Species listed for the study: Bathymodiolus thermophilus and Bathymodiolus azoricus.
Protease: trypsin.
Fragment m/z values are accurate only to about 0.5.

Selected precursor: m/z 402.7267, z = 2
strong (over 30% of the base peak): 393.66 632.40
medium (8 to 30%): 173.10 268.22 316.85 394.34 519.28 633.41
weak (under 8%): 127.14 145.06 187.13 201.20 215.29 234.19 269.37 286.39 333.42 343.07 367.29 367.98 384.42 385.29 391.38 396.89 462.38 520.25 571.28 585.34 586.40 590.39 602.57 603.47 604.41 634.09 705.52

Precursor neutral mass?
It is 803.439 Da, since (m/z − 1.00728) × 2 gives that value.

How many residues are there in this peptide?
8 residues long.

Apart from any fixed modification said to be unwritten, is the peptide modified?
No, none.

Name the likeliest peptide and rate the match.
  ATIGEVSK 0.99

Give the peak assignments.
parent-H2O^2+ = 393.66, y6 = 632.40, y5 = 519.28, y6 isotope = 633.41, b2 = 173.10, b3-H2O = 268.22, y6^2+ = 316.85, y5 isotope = 520.25, a2 = 145.06, y7^2+ = 367.29, y4 = 462.38, b4 = 343.07, y2 = 234.19, b6 = 571.28

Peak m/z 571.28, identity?
The signal at m/z 571.28 is annotated b6: the first 6 residues (ATIGEV), charge 1+.

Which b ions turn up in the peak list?
b2, b4 and b6.

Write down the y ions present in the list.
y2, y4, y5, y6 and y7.

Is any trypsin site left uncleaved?
Zero.